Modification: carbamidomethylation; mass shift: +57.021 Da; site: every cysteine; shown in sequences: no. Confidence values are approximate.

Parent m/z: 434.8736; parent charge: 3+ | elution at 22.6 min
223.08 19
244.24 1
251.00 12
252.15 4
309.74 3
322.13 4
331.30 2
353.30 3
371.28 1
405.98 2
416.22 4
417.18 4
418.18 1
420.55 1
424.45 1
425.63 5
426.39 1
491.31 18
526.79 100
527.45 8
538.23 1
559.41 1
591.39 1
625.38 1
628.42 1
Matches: {"SYALYSN[Deamidated]GDRR": 0.98}
Mods: deamidation on N7; Theoretical neutral mass: 1301.6000 Da; Cleavages seen: 5 of 10; Precursor neutral mass: 1301.599 Da; Residues the ladder does not order: S1-Y2, L4-Y5, N7-D9
What each peak is:
223.08 19 a2
244.24 1 ?
251.00 12 b2
252.15 4 ?
309.74 3 y5 2+
322.13 4 b3
331.30 2 y2
353.30 3 y6 2+
371.28 1 ?
405.98 2 ?
416.22 4 ?
417.18 4 b4-H2O
418.18 1 b4-H2O 13C
420.55 1 ?
424.45 1 ?
425.63 5 ?
426.39 1 ?
491.31 18 y8 2+
526.79 100 y9 2+
527.45 8 ?
538.23 1 ?
559.41 1 ?
591.39 1 ?
625.38 1 ?
628.42 1 ?

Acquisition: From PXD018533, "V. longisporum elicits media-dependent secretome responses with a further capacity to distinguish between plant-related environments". The sample under study is from Verticillium longisporum. Sample conditions: strain: Vl43; material: culture supernatant (exoproteome); medium: simulated xylem medium; time: 4 days in test medium after 4 days pre-culture. Protein digestion was performed with trypsin. The instrument in this experiment was LTQ Orbitrap Velos; ions were fragmented by CID. Expect fragment mass errors of up to 0.5 m/z.